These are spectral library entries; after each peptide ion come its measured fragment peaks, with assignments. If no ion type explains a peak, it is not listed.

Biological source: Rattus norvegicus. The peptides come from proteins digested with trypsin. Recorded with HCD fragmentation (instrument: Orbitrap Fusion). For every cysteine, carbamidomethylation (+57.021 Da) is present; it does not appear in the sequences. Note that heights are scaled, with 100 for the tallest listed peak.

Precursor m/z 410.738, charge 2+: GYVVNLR
136.076 44 imm. Y
171.149 11 int VV-CO
175.119 13 y1
193.097 100 a2
199.144 6 int VV
221.092 30 b2
320.162 7 b3
385.220 5 y3-NH3
402.245 32 y3
501.314 85 y4
600.382 98 y5
Estimated confidence: 90%

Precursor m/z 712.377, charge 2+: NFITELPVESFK
120.081 31 imm. F
129.102 5 y1-H2O
215.139 7 int IT
234.124 100 a2
262.118 67 b2
326.170 10 int PVE
344.182 7 int ITE
357.193 5 b3-H2O
375.202 39 b3
381.213 9 y3
510.257 11 y4
706.376 74 y6
819.461 31 y7
948.503 25 y8
1049.550 99 y9
1162.635 46 y10
Estimated confidence: 99%